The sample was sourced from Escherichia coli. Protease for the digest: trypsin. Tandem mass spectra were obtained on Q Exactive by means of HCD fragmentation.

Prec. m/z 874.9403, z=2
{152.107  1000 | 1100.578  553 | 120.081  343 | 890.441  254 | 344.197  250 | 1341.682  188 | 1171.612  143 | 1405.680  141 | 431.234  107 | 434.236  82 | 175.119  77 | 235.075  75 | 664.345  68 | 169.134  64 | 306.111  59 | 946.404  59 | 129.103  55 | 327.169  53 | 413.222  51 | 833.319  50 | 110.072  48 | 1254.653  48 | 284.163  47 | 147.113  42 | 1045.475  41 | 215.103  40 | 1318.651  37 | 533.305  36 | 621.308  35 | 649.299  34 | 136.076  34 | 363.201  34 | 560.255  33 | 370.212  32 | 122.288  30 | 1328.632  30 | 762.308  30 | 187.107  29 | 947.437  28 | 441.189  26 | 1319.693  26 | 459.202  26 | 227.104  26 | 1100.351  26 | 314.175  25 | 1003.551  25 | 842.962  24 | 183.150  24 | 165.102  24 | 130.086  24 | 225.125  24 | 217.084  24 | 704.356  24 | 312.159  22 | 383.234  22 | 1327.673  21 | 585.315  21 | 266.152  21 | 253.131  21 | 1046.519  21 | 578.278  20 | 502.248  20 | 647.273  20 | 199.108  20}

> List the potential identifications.
1. FK[+68.0262]SM[+15.9949]APLPEMVATSR 0.99

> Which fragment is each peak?
120.081	immonium F
175.119	y1
199.108	internal-PE-28
227.104	internal-PE
235.075	internal-SM[+15.9949]
266.152	internal-K[+68.0262]S-18
284.163	internal-K[+68.0262]S
306.111	internal-SM[+15.9949]A
327.169	b2-17
344.197	b2
363.201	y3
413.222	b3-18
431.234	b3
434.236	y4
533.305	y5
560.255	b4-18
621.308	a5
649.299	b5
664.345	y6
890.441	y8
1100.578	y10
1171.612	y11
1254.653	y12-64
1318.651	y12
1341.682	y13-64
1405.680	y13

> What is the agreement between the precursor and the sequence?
Theory gives m/z 874.9391; the error is then +1.3 ppm.